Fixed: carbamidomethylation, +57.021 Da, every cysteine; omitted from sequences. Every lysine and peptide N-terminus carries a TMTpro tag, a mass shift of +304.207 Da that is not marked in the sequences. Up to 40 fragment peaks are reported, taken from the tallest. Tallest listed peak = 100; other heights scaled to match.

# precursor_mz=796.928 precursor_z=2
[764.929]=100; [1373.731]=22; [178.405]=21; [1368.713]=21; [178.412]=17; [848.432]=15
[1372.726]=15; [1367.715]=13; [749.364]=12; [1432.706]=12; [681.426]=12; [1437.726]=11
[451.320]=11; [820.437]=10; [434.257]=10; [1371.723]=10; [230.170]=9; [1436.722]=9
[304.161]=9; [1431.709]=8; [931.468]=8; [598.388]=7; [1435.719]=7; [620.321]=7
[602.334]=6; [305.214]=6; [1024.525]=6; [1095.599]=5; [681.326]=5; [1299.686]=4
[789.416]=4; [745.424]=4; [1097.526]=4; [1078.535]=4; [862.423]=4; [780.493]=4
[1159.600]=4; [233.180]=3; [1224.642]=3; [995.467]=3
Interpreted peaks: 305.214 = whole tag, 434.257 = b1, 451.320 = y1, 598.388 = y2, 620.321 = b3, 681.426 = y3-CH4SO, 745.424 = y3, 749.364 = b4, 764.929 = precursor-CH4SO^2+, 780.493 = y4-CH4SO, 820.437 = a5, 848.432 = b5, 931.468 = b6-CH4SO, 995.467 = b6, 1078.535 = b7-CH4SO, 1095.599 = y7-CH4SO, 1159.600 = y7
Proposed peptide: EGEEVM(+15.99)FK (prob. 99%)
Mods: oxidation on M6 | Chemical formula: C58[13C]14H115N11[15N]4O22S | Monoisotopic mass: 1591.8413 Da | Intensity explained: 50% | Bonds covered: 6 of 7 | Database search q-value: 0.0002 | Protein: Cytoplasmic dynein 1 heavy chain 1 (DYNC1H1, Q14204) | Location: 1680-1687 | Measured neutral mass: 1591.841 Da

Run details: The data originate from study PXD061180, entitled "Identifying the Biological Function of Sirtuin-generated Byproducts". Taxonomy: Homo sapiens. Conditions of this sample: strain: HCT116; material: cell lysate; extract: soluble fraction after 48-58 °C heat gradient; multiplexed treatments: water control, O-acetyl-ADP-ribose, ADP-ribose, nicotinamide, NAD, AMP (1 mM each). Digested with trypsin. Setup: Orbitrap Fusion Lumos, HCD.